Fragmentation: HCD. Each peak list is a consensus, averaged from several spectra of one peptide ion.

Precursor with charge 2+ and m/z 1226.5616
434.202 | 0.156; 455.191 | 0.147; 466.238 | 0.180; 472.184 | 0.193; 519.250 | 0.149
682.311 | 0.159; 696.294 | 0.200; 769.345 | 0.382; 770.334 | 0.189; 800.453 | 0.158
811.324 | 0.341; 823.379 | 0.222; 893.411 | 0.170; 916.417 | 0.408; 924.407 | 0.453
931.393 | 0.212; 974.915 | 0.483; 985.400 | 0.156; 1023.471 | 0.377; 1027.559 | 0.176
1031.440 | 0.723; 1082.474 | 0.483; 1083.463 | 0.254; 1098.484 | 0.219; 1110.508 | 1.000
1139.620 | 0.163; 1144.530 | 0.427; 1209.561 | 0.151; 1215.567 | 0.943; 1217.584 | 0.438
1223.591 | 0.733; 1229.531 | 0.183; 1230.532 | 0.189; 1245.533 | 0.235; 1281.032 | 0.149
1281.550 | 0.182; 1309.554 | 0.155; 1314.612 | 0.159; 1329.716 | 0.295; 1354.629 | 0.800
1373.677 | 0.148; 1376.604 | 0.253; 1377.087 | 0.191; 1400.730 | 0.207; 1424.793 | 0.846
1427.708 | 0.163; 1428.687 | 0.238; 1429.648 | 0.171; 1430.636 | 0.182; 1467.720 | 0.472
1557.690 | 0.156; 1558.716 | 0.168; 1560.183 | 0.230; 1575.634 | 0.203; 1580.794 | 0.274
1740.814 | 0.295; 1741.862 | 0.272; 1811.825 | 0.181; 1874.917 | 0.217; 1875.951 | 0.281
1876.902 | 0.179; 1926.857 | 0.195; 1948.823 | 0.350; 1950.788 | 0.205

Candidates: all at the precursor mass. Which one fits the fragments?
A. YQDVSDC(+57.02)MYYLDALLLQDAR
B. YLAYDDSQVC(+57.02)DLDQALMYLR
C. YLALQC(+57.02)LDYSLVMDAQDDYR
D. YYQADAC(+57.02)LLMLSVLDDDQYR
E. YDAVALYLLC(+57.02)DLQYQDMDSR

Chosen: D (YYQADAC(+57.02)LLMLSVLDDDQYR). Count of matched b and y ions: 1 for A, 0 for B, 1 for C, 18 for D and 0 for E.

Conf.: high
Peak assignments:
* 455.191 = b3
* 466.238 = y3
* 696.294 = y5
* 811.324 = y6
* 924.407 = y7
* 985.400 = b8
* 1023.471 = y8
* 1098.484 = b9
* 1110.508 = y9
* 1217.584 = p-H2O^2
* 1223.591 = y10
* 1229.531 = b10
* 1230.532 = b10 13C
* 1354.629 = y11
* 1429.648 = b12
* 1430.636 = b12 13C
* 1467.720 = y12
* 1580.794 = y13
* 1740.814 = y14
* 1811.825 = y15
* 1926.857 = y16